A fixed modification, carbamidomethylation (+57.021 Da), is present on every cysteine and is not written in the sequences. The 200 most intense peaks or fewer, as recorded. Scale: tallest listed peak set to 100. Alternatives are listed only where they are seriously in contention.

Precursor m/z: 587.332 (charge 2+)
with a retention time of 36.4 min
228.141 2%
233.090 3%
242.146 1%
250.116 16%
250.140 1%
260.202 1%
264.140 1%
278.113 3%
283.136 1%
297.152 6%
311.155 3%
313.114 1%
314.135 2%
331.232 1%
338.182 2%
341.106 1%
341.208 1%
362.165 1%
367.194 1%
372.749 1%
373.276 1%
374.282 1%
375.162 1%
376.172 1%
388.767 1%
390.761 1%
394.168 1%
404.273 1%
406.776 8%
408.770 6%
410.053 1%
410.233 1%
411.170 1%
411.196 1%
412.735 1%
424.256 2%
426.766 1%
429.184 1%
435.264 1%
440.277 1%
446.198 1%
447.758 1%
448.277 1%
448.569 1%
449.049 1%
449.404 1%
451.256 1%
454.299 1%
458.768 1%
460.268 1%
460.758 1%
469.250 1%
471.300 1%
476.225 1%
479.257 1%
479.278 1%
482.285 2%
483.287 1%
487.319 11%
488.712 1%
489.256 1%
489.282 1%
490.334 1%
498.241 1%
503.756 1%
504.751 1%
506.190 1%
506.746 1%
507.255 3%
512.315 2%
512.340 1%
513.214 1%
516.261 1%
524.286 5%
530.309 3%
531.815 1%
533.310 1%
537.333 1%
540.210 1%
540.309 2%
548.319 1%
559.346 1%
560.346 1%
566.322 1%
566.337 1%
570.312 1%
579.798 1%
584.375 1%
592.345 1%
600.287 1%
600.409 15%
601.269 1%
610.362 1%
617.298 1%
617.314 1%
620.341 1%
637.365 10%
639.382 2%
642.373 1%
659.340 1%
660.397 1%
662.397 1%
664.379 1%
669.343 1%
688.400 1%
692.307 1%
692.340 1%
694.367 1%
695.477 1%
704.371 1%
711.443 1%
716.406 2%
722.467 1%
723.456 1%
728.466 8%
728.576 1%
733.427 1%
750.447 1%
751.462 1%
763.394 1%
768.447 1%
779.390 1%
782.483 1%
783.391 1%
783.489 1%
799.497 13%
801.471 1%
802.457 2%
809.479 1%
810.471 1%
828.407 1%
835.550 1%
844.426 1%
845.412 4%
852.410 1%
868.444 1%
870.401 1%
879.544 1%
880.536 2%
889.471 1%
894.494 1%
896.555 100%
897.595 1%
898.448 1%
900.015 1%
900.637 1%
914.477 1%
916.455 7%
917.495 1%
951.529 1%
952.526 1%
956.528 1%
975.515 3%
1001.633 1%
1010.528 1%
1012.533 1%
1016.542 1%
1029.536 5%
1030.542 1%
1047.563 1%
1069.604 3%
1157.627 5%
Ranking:
  NYPAQLNILK, probability 99%
Mods: none
Calculated mass: 1172.6554 Da
Intensity explained: 53%
Bonds covered: 8 of 9
Source protein: Multifunctional fatty acid oxidation complex subunit alpha FadJ (CCNA_00074, A0A0H3C4F3)
Location: 255-264
Organism: Caulobacter vibrioides
Neutral mass: 1172.649 Da
Fragment annotation: 250.12 = a2; 260.20 = y2; 278.11 = b2; 297.15 = internal PAQ; 373.28 = y3; 375.16 = b3; 440.28 = y8-NH3 2+; 446.20 = b4; 454.30 = internal LNIL; 487.32 = y4; 530.31 = y9 2+; 600.41 = y5; 637.37 = internal PAQLNI; 669.34 = b6-H2O; 711.44 = y6-NH3; 728.47 = y6; 782.48 = y7-NH3; 783.49 = y7-NH3 isotope; 799.50 = y7; 896.56 = y8; 914.48 = b8; 1010.53 = b9-NH3

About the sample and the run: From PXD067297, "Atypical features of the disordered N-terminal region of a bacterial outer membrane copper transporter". Source species: Caulobacter vibrioides NA1000. Experimental condition: strain: NA1000; medium: PYE. Enzyme: trypsin. Measured on timsTOF Pro.